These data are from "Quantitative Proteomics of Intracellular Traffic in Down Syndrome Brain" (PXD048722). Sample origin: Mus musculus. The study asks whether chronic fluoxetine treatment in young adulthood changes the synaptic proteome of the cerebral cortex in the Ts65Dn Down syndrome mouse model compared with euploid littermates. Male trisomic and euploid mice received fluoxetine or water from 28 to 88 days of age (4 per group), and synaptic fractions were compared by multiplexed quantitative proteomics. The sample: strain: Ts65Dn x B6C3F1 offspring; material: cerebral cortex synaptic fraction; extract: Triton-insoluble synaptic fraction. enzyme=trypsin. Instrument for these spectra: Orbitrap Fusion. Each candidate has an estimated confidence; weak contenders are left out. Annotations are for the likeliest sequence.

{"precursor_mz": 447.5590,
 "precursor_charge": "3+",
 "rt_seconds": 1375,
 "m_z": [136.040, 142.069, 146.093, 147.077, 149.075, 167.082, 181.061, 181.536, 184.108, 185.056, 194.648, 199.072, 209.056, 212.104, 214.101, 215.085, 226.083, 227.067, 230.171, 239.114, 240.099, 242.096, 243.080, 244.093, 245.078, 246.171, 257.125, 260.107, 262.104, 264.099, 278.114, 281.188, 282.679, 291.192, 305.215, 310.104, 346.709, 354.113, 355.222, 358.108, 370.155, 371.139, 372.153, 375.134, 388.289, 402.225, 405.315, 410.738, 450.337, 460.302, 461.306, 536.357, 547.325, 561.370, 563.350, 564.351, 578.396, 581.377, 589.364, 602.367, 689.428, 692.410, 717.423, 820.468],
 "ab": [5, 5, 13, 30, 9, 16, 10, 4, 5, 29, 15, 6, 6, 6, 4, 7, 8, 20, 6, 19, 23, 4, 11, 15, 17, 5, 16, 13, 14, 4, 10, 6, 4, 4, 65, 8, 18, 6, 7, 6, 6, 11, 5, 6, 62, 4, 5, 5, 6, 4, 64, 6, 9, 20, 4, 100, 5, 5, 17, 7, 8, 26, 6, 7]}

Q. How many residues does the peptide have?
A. The peptide has 8 residues.

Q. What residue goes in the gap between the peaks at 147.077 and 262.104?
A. The residue mass of aspartate (D) is 115.027, which matches the gap of 115.027.

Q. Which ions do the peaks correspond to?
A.
147.077 y1
262.104 y2
564.351 b2
282.679 b2^2+
692.410 b3
346.709 b3^2+
820.468 b4
410.738 b4^2+
244.093 y2-H2O
245.078 y2-NH3
372.153 y3-H2O
547.325 b2-NH3
402.225 b4-NH3^2+
536.357 a2
375.134 MQD internal
689.428 K[+304.2071]QQ internal
305.215 tag ion

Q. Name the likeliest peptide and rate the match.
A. MK[+304.2071]QQMQDQ (high, 95%)

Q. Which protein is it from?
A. Septin-5 (Septin5, Q9Z2Q6), residues 362 to 369.